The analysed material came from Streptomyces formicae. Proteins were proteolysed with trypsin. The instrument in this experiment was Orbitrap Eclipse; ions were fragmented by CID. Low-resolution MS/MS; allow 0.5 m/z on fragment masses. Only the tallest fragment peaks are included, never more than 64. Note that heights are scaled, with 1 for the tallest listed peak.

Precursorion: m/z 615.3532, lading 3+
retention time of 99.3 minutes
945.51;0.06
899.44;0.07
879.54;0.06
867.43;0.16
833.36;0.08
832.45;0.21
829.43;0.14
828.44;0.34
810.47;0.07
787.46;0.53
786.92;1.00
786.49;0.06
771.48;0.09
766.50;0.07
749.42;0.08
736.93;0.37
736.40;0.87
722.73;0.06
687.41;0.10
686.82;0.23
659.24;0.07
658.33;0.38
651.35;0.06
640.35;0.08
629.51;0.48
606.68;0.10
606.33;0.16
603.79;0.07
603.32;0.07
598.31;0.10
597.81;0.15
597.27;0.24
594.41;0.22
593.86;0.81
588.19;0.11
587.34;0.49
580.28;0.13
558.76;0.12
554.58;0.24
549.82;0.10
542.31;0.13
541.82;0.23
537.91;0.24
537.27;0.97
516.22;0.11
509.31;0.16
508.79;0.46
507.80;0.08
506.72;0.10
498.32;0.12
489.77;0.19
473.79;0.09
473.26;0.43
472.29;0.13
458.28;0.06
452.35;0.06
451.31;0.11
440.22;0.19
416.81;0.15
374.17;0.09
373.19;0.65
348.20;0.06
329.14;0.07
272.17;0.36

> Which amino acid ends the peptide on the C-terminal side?
Arginine (R).

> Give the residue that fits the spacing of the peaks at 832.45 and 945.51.
Observed 113.06, residue mass 113.08, matched to leucine or isoleucine (L/I).

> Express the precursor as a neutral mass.
Taking the proton mass 1.00728 off the m/z and then multiplying by 3 gives 1843.038 Da.

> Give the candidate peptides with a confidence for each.
#1 [TMTpro]-IEADVLAGLADVTPR | 0.99

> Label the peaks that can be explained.
y_2 (272.17), y_3 (373.19), y_4 (472.29), y_5 (587.34), y_6 (658.33), y_7 (771.48), y_8 (828.44), y_9 (899.44), y_10++ (506.72), b_5 (832.45), b_6 (945.51), b_7++ (508.79), b_8++ (537.27), b_9++ (593.86), b_10++ (629.51), b_11++ (686.82), b_12++ (736.40), b_13++ (786.92), y_8-H2O (810.47), y_3 13C (374.17), y_5 13C (588.19), y_6 13C (659.24), y_8 13C (829.43), b_5 13C (833.36)